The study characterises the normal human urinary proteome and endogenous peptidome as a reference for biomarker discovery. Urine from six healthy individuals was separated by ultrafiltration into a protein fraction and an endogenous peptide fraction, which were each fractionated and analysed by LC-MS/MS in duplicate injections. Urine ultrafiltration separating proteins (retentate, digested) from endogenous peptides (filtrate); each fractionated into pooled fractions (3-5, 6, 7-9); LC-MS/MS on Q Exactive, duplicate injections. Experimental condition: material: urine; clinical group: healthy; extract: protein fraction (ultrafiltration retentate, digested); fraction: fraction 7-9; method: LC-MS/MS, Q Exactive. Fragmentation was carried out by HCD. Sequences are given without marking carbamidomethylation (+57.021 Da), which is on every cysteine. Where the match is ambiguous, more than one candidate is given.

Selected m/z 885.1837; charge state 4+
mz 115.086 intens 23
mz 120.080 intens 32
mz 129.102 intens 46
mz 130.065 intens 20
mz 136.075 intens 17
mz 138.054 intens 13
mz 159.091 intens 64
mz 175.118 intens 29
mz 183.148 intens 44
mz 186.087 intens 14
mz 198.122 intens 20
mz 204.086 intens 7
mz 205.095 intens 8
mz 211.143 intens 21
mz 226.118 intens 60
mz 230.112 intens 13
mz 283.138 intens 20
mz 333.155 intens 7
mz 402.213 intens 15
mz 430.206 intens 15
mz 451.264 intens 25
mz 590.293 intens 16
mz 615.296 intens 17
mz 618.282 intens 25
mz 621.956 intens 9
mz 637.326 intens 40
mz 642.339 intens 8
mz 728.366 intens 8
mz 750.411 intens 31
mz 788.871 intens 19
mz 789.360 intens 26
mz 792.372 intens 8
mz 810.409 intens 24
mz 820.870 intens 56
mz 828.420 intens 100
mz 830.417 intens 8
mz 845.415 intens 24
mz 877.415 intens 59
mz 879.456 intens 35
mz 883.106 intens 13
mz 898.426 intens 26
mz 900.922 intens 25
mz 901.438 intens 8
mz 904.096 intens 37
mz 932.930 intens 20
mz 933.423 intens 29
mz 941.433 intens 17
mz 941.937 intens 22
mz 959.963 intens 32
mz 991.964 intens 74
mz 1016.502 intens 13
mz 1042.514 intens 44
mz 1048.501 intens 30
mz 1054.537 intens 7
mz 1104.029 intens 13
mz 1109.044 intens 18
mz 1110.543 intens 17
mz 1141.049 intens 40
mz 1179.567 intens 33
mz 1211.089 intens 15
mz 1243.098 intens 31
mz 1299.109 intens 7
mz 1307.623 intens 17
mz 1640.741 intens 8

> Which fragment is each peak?
- 175.118: y1
- 451.264: y3
- 637.326: y5
- 750.411: y6
- 879.456: y7
- 1042.514: y8
- 1179.567: y9
- 590.293: y9^2
- 1307.623: y10
- 792.372: y12^2
- 1640.741: y13
- 820.870: y13^2
- 877.415: y14^2
- 941.433: y15^2
- 991.964: y16^2
- 1048.501: y17^2
- 1141.049: y19^2
- 1243.098: y21^2
- 904.096: y23^3
- 211.143: b2
- 642.339: b6
- 828.420: b7
- 1110.543: b10
- 788.871: y13-CH4SO^2
- 845.415: y14-CH4SO^2
- 932.930: y15-NH3^2
- 959.963: y16-CH4SO^2
- 1016.502: y17-CH4SO^2
- 1104.029: y18-NH3^2
- 1109.044: y19-CH4SO^2
- 1211.089: y21-CH4SO^2
- 810.409: b7-H2O
- 183.148: a2
- 186.087: int QG
- 198.122: int PQ-CO
- 205.095: int GF
- 226.118: int PQ
- 230.112: int TQ
- 283.138: int PQG
- 333.155: int QGF
- 430.206: int PQGF
- 120.080: immonium F
- 136.075: immonium Y
- 159.091: immonium W
- 933.423: y15-NH3^2 M+1
- 941.937: y15^2 M+1

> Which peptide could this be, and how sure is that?
PIKESSWPQGFGQLTQLGM(+15.99)EQHYELGEYIR (99%)

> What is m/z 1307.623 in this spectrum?
m/z 1307.623: y10, the last 10 residues (QHYELGEYIR), charge 1+.

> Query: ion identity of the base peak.
m/z 828.420 = b7; the first 7 residues (PIKESSW), charge 1+.